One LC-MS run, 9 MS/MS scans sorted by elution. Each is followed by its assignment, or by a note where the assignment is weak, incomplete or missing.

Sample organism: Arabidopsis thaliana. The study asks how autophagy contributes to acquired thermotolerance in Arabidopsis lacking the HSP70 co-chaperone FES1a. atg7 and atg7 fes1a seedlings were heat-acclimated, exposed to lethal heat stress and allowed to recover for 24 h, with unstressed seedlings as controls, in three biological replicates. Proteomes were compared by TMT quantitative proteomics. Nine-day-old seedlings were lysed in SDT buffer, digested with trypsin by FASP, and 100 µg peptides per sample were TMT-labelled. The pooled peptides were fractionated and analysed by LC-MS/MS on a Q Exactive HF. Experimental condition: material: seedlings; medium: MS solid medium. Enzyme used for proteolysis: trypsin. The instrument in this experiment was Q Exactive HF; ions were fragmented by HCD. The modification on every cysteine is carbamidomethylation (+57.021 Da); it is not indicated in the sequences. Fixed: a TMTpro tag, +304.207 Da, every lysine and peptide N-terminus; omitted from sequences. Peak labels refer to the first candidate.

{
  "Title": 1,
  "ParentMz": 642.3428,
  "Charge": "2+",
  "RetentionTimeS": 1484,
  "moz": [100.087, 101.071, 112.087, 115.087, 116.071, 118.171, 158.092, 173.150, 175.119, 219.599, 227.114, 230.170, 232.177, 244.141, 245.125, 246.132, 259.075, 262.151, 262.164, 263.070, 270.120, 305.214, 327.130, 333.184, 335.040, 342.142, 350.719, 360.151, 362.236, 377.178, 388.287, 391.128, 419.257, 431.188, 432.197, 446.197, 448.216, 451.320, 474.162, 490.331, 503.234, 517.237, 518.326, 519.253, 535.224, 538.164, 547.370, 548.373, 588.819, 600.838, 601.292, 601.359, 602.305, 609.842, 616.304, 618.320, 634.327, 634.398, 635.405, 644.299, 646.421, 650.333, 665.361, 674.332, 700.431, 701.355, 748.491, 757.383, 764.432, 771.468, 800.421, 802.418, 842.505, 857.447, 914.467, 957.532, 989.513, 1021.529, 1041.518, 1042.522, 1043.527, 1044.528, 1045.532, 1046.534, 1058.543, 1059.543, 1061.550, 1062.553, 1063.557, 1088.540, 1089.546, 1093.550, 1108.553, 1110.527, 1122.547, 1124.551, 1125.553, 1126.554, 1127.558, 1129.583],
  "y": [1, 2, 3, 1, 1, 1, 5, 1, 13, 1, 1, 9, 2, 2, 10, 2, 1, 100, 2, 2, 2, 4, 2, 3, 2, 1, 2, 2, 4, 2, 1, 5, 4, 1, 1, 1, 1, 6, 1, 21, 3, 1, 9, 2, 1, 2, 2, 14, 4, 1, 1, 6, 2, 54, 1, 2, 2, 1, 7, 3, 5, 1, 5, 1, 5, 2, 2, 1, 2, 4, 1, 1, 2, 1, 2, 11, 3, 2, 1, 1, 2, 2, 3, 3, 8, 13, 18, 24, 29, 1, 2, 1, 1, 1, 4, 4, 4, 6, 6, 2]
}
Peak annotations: 175.119 y1; 262.151 y2; 377.178 y3; 448.216 y4; 519.253 y5; 618.320 y6; 362.236 b1; 419.257 b2; 518.326 b3; 665.361 b4; 764.432 b5; 1021.529 b8; 1108.553 b9; 158.092 y1-NH3; 244.141 y2-H2O; 245.125 y2-NH3; 360.151 y3-NH3; 431.188 y4-NH3; 601.292 y6-NH3; 701.355 y7-CH4SO; 800.421 y8-CH4SO; 857.447 y9-CH4SO; 601.359 b4-CH4SO; 700.431 b5-CH4SO; 771.468 b6-CH4SO; 842.505 b7-CH4SO; 957.532 b8-CH4SO; 490.331 a3; 609.842 parent-CH4SO²⁺; 112.087 Imm-R-NH3; 305.214 intact tag
Top hit: GGVM[Oxidation]VAADSR via the M+1 peak
Confidence: 0.99
Mods: oxidation on M4
Theoretical neutral mass: 1281.6672 Da
Matched intensity: 53%
Cleavages seen: 9 of 9
Residues the ladder does not order: none

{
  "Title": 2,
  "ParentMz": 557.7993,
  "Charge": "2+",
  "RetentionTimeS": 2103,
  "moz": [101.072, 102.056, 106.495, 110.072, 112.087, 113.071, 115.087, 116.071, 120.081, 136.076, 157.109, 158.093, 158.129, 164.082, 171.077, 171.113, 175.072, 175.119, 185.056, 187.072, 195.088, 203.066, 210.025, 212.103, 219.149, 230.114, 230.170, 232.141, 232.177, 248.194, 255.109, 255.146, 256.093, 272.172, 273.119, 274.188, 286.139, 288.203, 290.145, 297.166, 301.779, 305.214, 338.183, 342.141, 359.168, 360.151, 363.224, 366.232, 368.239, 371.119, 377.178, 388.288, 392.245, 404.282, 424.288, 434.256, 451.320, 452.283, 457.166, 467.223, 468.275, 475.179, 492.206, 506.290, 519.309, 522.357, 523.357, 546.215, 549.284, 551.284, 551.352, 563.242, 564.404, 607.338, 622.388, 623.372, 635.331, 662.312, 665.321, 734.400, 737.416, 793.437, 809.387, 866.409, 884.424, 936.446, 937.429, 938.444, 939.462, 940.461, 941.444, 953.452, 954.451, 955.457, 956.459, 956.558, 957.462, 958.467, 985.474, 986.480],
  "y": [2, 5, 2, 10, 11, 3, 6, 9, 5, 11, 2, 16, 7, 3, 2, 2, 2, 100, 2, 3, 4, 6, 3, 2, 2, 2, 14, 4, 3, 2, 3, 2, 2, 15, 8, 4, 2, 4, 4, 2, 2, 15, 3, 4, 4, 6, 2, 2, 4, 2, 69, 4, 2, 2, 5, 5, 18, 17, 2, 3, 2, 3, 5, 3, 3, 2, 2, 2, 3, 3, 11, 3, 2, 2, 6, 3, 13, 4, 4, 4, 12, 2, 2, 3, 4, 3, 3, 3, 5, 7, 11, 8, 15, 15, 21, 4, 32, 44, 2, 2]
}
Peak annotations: 175.119 y1; 290.145 y2; 377.178 y3; 492.206 y4; 563.242 y5; 662.312 y6; 452.283 b1; 551.352 b2; 622.388 b3; 737.416 b4; 157.109 y1-H2O; 158.093 y1-NH3; 273.119 y2-NH3; 359.168 y3-H2O; 360.151 y3-NH3; 475.179 y4-NH3; 546.215 y5-NH3; 424.288 a1; 523.357 a2; 286.139 internal-VAD; 112.087 Imm-R-NH3; 120.081 Imm-F; 305.214 intact tag
Top hit: FVADSDR via the M+1 peak
Confidence: 0.99
Mods: only the fixed ones
Theoretical neutral mass: 1112.5787 Da
Matched intensity: 42%
Cleavages seen: 6 of 6
Residues the ladder does not order: none

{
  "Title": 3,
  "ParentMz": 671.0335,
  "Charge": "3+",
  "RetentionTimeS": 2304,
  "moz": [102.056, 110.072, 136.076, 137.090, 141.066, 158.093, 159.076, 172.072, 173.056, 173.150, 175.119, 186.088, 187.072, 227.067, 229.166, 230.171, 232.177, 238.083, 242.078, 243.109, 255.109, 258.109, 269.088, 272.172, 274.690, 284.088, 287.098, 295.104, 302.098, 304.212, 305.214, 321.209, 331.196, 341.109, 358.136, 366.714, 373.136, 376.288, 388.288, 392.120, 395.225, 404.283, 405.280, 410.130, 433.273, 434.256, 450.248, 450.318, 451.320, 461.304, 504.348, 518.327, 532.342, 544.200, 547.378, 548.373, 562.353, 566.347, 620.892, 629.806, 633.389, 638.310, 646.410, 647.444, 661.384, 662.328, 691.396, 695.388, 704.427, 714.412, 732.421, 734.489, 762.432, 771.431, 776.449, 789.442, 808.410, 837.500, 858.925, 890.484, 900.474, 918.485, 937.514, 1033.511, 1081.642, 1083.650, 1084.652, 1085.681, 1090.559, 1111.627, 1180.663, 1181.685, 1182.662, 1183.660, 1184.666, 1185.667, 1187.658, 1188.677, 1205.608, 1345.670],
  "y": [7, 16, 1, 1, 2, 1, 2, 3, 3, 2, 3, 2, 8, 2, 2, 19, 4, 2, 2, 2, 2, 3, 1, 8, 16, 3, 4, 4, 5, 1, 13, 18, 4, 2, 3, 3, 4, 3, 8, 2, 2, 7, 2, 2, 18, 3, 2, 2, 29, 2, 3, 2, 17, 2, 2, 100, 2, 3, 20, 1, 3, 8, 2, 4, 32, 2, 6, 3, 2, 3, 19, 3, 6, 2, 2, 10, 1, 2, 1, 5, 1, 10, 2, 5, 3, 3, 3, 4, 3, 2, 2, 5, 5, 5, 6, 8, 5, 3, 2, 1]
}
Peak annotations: 451.320 y1; 548.373 y2; 274.690 y2²⁺; 647.444 y3; 433.273 b1; 532.342 b2; 661.384 b3; 732.421 b4; 789.442 b5; 918.485 b6; 1033.511 b7; 714.412 b4-H2O; 771.431 b5-H2O; 900.474 b6-H2O; 405.280 a1; 504.348 a2; 633.389 a3; 704.427 a4; 141.066 internal-AS-H2O; 158.093 internal-NA-CO; 159.076 internal-AS; 172.072 internal-GN; 173.056 internal-DG; 186.088 internal-NA; 187.072 internal-GE; 243.109 internal-GNA; 258.109 internal-EAG; 284.088 internal-GED-H2O; 287.098 internal-DGN; 302.098 internal-GED; 358.136 internal-DGNA; 373.136 internal-AGED; 102.056 Imm-E; 305.214 intact tag
Top hit: QVEAGEDGNASVPK via the M+2 peak
Confidence: 0.99
Mods: only the fixed ones
Theoretical neutral mass: 2008.0722 Da
Matched intensity: 56%
Cleavages seen: 10 of 13
Residues the ladder does not order: G8-S11

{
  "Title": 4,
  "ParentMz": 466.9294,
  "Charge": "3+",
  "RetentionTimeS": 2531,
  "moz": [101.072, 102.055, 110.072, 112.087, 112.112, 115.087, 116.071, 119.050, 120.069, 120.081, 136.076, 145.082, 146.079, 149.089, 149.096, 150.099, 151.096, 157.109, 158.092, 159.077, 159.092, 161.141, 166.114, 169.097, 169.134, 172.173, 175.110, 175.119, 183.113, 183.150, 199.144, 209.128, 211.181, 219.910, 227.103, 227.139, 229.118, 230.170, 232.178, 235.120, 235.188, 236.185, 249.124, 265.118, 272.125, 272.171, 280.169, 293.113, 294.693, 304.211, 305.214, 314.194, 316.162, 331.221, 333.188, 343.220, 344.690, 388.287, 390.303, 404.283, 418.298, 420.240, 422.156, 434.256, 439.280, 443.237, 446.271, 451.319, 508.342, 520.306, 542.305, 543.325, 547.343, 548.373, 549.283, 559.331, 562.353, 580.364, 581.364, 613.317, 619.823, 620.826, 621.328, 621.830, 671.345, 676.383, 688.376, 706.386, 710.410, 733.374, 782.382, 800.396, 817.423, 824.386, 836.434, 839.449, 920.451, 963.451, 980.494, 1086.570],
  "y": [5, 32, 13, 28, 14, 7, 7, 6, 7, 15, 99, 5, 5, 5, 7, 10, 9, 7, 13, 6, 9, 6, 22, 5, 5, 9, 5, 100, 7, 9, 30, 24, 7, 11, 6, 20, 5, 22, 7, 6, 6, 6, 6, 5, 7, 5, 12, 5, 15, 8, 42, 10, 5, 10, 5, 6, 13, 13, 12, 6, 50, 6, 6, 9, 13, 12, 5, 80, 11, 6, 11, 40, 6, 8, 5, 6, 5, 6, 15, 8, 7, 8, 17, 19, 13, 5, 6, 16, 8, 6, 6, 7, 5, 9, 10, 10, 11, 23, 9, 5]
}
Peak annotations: 175.119 y1; 331.221 y2; 166.114 y2²⁺; 559.331 y4; 280.169 y4²⁺; 688.376 y5; 344.690 y5²⁺; 817.423 y6; 418.298 b1; 581.364 b2; 710.410 b3; 839.449 b4; 157.109 y1-H2O; 158.092 y1-NH3; 314.194 y2-NH3; 443.237 y3-NH3; 542.305 y4-NH3; 671.345 y5-NH3; 800.396 y6-NH3; 963.451 y7-NH3; 390.303 a1; 422.156 internal-YEE; 102.055 Imm-E; 112.087 Imm-R-NH3; 136.076 Imm-Y; 305.214 intact tag
Top hit: IYEEVERR via the M+1 peak
Confidence: 0.99
Mods: only the fixed ones
Theoretical neutral mass: 1396.7635 Da
Matched intensity: 43%
Cleavages seen: 6 of 7
Residues the ladder does not order: V5-E6

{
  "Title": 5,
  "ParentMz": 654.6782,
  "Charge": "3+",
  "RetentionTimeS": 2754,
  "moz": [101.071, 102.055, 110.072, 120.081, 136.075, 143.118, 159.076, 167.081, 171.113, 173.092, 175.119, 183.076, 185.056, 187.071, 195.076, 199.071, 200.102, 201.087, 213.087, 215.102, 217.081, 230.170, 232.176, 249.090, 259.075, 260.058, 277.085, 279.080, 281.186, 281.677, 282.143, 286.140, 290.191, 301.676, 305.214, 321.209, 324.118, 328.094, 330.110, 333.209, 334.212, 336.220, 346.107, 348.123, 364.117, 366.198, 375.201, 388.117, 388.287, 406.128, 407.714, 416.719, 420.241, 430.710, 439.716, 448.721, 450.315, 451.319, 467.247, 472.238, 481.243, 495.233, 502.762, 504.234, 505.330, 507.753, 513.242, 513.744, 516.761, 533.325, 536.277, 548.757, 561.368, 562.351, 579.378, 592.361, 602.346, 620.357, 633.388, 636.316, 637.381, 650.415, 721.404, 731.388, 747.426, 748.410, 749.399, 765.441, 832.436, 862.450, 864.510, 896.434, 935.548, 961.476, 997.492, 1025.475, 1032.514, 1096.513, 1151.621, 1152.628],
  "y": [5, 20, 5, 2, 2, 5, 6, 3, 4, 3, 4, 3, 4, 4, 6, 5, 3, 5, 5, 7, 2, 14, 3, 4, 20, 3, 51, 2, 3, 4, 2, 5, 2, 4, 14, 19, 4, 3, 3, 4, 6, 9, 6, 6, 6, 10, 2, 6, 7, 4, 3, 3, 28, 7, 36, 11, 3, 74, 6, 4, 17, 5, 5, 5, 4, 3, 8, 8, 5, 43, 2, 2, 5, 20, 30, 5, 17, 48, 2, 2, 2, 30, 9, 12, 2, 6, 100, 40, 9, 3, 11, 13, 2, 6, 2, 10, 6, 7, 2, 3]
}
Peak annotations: 451.319 y1; 579.378 y2; 290.191 y2²⁺; 650.415 y3; 765.441 y4; 864.510 y5; 935.548 y6; 420.241 b1; 533.325 b2; 620.357 b3; 749.399 b4; 896.434 b5; 1025.475 b6; 1096.513 b7; 561.368 y2-H2O; 562.351 y2-NH3; 281.677 y2-NH3²⁺; 633.388 y3-NH3; 747.426 y4-H2O; 748.410 y4-NH3; 602.346 b3-H2O; 731.388 b4-H2O; 832.436 b5-CH4SO; 961.476 b6-CH4SO; 1032.514 b7-CH4SO; 505.330 a2; 592.361 a3; 721.404 a4; 143.118 internal-AV-CO; 159.076 internal-DA-CO; 171.113 internal-AV; 173.092 internal-EA-CO; 183.076 internal-EA-H2O; 187.071 internal-DA; 199.071 internal-SE-H2O; 200.102 internal-AQ; 201.087 internal-EA; 215.102 internal-VD; 217.081 internal-SE; 249.090 internal-EM[Oxidation]-CO; 259.075 internal-EM[Oxidation]-H2O; 277.085 internal-EM[Oxidation]; 286.140 internal-AVD; 330.110 internal-M[Oxidation]EA-H2O; 346.107 internal-SEM[Oxidation]-H2O; 348.123 internal-M[Oxidation]EA; 364.117 internal-SEM[Oxidation]; 388.117 internal-EM[Oxidation]E-H2O; 406.128 internal-EM[Oxidation]E; 101.071 Imm-Q; 102.055 Imm-E; 305.214 intact tag
Top hit: DLSEM[Oxidation]EAVDAQK via the M+2 peak
Confidence: 0.99
Mods: oxidation on M5
Theoretical neutral mass: 1959.0116 Da
Matched intensity: 73%
Cleavages seen: 11 of 11
Residues the ladder does not order: none

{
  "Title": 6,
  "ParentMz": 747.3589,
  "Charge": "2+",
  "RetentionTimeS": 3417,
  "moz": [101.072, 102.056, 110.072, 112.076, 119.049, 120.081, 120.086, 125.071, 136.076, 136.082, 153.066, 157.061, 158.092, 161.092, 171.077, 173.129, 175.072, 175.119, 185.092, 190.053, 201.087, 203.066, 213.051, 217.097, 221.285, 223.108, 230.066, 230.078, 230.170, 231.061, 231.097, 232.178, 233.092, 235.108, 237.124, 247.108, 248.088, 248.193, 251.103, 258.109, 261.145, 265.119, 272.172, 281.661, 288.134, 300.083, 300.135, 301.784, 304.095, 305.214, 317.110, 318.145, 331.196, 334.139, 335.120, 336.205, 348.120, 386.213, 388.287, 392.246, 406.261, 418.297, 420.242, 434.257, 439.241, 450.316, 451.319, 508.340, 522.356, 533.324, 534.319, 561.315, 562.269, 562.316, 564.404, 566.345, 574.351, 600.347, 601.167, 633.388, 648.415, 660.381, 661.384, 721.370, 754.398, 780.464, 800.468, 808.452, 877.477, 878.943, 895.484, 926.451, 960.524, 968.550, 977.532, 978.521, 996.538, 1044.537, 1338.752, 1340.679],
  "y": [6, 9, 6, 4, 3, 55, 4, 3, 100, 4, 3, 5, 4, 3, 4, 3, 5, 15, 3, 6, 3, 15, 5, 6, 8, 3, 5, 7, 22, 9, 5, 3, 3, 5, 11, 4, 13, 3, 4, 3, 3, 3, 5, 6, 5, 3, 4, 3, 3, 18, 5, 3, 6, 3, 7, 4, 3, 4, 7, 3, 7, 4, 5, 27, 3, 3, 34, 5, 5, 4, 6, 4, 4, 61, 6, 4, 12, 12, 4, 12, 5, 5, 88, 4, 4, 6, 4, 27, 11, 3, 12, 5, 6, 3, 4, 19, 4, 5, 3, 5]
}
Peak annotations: 248.088 y2; 335.120 y3; 434.257 b1; 562.316 b2; 661.384 b3; 808.452 b4; 895.484 b5; 996.538 b6; 230.078 y2-H2O; 231.061 y2-NH3; 317.110 y3-H2O; 877.477 b5-H2O; 978.521 b6-H2O; 406.261 a1; 534.319 a2; 633.388 a3; 175.072 internal-SD-CO; 203.066 internal-SD; 217.097 internal-FS-H2O; 223.108 internal-YS-CO; 233.092 internal-YS-H2O; 235.108 internal-FS; 237.124 internal-TY-CO; 247.108 internal-TY-H2O; 251.103 internal-YS; 265.119 internal-TY; 101.072 Imm-Q; 102.056 Imm-E; 120.081 Imm-F; 136.076 Imm-Y; 305.214 intact tag
Top hit: EQVFSTYSDN
Confidence: 0.99
Mods: only the fixed ones
Theoretical neutral mass: 1492.7006 Da
Matched intensity: 61%
Cleavages seen: 8 of 9
Residues the ladder does not order: D9-N10

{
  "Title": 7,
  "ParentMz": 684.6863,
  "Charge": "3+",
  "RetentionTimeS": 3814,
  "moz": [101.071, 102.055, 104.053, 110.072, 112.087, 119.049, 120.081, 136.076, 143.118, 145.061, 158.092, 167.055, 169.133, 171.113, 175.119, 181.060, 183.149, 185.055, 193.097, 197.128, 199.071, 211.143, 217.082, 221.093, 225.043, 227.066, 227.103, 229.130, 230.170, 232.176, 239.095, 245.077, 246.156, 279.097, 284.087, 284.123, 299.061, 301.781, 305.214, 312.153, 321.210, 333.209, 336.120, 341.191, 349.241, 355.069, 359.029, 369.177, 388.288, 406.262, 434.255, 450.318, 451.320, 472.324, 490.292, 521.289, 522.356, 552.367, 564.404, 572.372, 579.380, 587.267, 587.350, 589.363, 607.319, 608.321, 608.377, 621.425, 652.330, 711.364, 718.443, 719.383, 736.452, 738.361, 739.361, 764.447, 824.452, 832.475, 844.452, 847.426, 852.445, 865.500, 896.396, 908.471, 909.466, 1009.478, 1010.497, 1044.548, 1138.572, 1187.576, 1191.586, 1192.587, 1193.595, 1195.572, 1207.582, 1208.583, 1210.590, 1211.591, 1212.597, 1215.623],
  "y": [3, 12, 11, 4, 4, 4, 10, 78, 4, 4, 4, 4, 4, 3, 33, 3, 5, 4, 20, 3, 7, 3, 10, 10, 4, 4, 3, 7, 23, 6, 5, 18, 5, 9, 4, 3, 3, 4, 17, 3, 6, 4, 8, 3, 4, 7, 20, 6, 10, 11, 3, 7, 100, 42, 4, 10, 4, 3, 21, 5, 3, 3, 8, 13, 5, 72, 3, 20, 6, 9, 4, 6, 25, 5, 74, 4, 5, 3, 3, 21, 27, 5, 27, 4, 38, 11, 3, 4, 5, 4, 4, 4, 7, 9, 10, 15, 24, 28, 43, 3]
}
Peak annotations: 451.320 y1; 564.404 y2; 621.425 y3; 736.452 y4; 865.500 y5; 406.262 b1; 608.321 b3; 739.361 b4; 852.445 b5; 909.466 b6; 718.443 y4-H2O; 711.364 a4; 824.452 a5; 143.118 internal-IG-CO; 171.113 internal-IG; 193.097 internal-GY-CO; 217.082 internal-DE-CO; 221.093 internal-GY; 227.066 internal-DE-H2O; 245.077 internal-DE; 279.097 internal-YD; 336.120 internal-GYD; 102.055 Imm-E; 104.053 Imm-M; 136.076 Imm-Y; 305.214 intact tag
Top hit: TSDMIGYDEN[Deamidated]GLK
Confidence: 0.99
Mods: deamidation on N10
Theoretical neutral mass: 2051.0378 Da
Matched intensity: 51%
Cleavages seen: 10 of 12
Residues the ladder does not order: S2-D3, Y7-D8

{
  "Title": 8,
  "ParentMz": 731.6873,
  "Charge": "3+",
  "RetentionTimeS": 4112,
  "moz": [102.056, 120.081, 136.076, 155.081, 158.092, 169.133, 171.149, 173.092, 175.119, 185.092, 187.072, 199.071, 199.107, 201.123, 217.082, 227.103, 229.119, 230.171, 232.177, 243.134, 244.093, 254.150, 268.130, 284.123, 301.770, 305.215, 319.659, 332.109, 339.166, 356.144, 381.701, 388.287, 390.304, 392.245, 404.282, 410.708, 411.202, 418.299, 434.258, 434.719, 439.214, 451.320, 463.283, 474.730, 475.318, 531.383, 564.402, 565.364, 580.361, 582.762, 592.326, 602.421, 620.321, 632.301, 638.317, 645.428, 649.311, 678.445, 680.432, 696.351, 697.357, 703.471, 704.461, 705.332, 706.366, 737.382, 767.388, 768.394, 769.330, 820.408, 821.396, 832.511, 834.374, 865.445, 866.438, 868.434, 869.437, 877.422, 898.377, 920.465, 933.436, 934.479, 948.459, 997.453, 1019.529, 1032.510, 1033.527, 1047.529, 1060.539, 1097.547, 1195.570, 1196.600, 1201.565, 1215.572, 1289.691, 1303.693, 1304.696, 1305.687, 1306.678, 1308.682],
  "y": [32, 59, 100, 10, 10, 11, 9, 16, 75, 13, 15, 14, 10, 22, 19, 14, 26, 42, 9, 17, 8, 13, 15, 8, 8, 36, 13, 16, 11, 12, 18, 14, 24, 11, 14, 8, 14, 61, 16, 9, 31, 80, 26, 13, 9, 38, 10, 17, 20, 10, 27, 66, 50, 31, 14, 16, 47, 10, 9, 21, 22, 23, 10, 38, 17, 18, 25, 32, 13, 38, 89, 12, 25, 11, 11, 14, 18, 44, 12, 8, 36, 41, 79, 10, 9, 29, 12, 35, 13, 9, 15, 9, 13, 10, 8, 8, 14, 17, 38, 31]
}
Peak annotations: 175.119 y1; 769.330 y6; 898.377 y7; 997.453 y8; 392.245 b1; 463.283 b2; 592.326 b3; 706.366 b4; 821.396 b5; 934.479 b6; 1097.547 b7; 1196.600 b8; 158.092 y1-NH3; 705.332 y6-CH4SO; 834.374 y7-CH4SO; 933.436 y8-CH4SO; 1032.510 y9-CH4SO; 1195.570 y10-CH4SO; 102.056 Imm-E; 120.081 Imm-F; 136.076 Imm-Y; 305.215 intact tag
Top hit: SAENN[Deamidated]LYVVEGM[Oxidation]QFDR
Confidence: 0.98
Mods: deamidation on N5 and oxidation on M12
Theoretical neutral mass: 2192.0380 Da
Matched intensity: 31%
Cleavages seen: 11 of 15
Residues the ladder does not order: G11-D15

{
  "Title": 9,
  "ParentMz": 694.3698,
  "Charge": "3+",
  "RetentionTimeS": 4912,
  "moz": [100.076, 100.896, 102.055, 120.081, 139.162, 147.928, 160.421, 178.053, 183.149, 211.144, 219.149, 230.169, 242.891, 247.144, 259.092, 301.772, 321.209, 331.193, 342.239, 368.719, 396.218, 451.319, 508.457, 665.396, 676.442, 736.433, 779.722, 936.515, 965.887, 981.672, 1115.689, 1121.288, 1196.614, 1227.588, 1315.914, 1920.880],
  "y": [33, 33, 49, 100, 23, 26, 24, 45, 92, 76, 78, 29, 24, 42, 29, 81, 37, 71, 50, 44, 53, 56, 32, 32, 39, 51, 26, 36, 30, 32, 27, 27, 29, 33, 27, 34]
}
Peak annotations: 342.239 y3; 665.396 b4; 736.433 b5; 936.515 b7; 102.055 Imm-E; 120.081 Imm-F
Top hit: VGGFAAEEAM[Oxidation]EDPIPIL via the M+2 peak
Confidence: 0.65